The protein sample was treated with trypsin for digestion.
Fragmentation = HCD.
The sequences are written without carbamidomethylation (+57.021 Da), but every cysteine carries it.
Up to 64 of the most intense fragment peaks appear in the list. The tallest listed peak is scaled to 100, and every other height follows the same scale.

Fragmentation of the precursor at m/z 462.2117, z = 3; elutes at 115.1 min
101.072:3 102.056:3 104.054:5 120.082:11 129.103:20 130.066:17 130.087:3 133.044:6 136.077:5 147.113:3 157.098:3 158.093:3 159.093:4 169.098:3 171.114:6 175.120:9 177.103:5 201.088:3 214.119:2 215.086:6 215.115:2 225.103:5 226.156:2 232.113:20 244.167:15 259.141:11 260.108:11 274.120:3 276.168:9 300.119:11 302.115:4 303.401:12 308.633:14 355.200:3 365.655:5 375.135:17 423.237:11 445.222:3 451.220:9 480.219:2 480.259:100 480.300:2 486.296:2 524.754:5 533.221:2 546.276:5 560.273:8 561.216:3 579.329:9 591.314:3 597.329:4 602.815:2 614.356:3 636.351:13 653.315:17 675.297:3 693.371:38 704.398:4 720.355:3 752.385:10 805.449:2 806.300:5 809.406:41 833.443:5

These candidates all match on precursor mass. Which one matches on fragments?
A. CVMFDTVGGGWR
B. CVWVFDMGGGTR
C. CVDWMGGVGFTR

CVDWMGGVGFTR (C).

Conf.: high
Annotated peaks: immonium M at 104.05, immonium F at 120.08, int GV-CO at 129.10, a_1 at 133.04, int GV at 157.10, y_1-NH3 at 158.09, immonium W at 159.09, y_1 at 175.12, int GGV at 214.12, a_2 at 232.11, y_2-NH3 at 259.14, b_2 at 260.11, int DW-CO at 274.12, y_2 at 276.17, int DW at 302.12, b_3 at 375.14, y_3 at 423.24, y_4 at 480.26, a_4 at 533.22, b_4 at 561.22, y_5 at 579.33, y_6 at 636.35, y_7 at 693.37, b_7 at 806.30